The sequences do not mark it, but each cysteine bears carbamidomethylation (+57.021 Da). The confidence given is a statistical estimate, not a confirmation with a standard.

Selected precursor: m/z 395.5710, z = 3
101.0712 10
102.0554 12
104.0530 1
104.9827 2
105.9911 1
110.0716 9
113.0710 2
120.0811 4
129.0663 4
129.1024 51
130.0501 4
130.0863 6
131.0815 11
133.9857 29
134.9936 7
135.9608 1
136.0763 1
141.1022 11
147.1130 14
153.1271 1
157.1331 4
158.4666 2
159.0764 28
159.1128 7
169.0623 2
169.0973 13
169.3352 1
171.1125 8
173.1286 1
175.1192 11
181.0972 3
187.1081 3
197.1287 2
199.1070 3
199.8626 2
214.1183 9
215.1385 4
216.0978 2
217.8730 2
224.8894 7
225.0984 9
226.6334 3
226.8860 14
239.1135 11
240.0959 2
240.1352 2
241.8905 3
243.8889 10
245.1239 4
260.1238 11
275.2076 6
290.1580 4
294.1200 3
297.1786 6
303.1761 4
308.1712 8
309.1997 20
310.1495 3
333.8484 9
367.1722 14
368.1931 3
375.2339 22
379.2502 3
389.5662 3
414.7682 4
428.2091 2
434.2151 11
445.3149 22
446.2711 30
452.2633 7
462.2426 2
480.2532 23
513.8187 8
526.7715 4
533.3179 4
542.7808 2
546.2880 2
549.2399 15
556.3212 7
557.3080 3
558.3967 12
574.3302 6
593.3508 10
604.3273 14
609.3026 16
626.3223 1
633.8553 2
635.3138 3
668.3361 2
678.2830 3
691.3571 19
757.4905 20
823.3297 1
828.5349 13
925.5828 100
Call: TGTPAAQIGLKK (confidence 99%)
Modified residues: none
Chemical formula: C52H93N15O16
Calculated mass: 1183.6925 Da
Precursor error: -1.1 ppm
Share of listed intensity explained: 44%
From protein: Periplasmic serine endoprotease DegP (degP, P0C0V1)
Observed mass: 1183.691 Da
Annotated peaks: 147.1130 is y1; 275.2076 is y2; 445.3149 is y4; 558.3967 is y5; 757.4905 is y7; 379.2502 is y7(2+); 828.5349 is y8; 414.7682 is y8(2+); 925.5828 is y9; 309.1997 is y9(3+); 513.8187 is y10(2+); 159.0764 is b2; 260.1238 is b3; 428.2091 is b5; 129.1024 is y1-H2O; 130.0863 is y1-NH3; 609.3026 is b7-H2O; 131.0815 is a2; 389.5662 is prec-H2O(3+); 240.1352 is int PAA; 368.1931 is int PAAQ; 101.0712 is Imm-Q

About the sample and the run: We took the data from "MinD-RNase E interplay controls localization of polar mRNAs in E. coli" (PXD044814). The material is from Escherichia coli. Sample conditions: strain: chi1488 (minicell-producing); material: minicells (cell poles); extract: anti-GFP pull-down of MS2-GFP-bound RNA, on-bead tryptic digest. The peptides come from proteins digested with trypsin. The data come from Q Exactive Plus. These are deconvoluted peaks, so an ion of higher charge, the precursor included, can appear at its 1+ m/z.